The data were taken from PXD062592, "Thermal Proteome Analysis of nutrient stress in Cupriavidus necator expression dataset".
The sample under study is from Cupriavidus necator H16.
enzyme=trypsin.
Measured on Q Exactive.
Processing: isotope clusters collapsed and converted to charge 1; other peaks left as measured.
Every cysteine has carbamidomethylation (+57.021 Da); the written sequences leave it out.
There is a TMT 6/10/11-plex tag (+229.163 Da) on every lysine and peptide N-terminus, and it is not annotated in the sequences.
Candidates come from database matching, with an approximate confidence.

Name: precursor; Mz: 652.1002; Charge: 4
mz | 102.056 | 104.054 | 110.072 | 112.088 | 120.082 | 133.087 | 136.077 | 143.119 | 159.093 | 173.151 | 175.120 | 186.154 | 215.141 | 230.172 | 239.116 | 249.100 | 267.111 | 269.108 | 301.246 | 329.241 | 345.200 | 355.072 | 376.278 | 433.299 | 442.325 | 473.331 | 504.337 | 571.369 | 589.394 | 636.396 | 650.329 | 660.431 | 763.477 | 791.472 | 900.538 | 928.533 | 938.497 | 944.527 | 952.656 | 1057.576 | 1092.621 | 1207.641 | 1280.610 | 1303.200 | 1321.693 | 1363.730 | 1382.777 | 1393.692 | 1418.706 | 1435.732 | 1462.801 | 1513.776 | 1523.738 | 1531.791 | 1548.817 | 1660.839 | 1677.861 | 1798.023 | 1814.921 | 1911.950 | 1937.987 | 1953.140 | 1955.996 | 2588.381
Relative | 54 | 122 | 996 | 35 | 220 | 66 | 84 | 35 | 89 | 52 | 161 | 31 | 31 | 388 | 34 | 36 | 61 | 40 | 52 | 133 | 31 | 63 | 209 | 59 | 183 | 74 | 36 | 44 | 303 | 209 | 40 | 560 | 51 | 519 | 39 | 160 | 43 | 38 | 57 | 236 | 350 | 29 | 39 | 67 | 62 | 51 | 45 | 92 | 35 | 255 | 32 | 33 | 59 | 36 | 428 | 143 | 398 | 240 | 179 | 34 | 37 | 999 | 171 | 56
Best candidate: VLFAMHELNNDWNRPYK
Est. probability: 99%
Close rivals: nothing close
Modified residues: only the fixed ones
Molecular formula: C114[13C]8H183N29[15N]2O30S
Theoretical neutral mass: 2604.3677 Da
Mass error: +1.5 ppm
Cleavages seen: 13 of 16
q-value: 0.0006
Source protein: DNA gyrase subunit A (gyrA, Q0KDI5)
Species: Cupriavidus necator
Ions assigned: 376.278: y1+; 636.396: y3+; 1092.621: y6+; 1207.641: y7+; 1321.693: y8+; 1435.732: y9+; 1548.817: y10+; 1677.861: y11+; 1814.921: y12+; 329.241: b1+; 442.325: b2+; 589.394: b3+; 660.431: b4+; 791.472: b5+; 928.533: b6+; 1057.576: b7+; 1513.776: b11+; 1418.706: y9-NH3+; 1531.791: y10-NH3+; 1660.839: y11-NH3+; 301.246: a1+; 763.477: a5+; 900.538: a6+; 1303.200: parent++; 239.116: internal HE-CO; 249.100: internal HE-H2O; 267.111: internal HE; 269.108: internal MH; 102.056: Imm-E; 104.054: Imm-M; 110.072: Imm-H; 112.088: Imm-R-NH3; 120.082: Imm-F; 136.077: Imm-Y; 159.093: Imm-W; 230.172: intact tag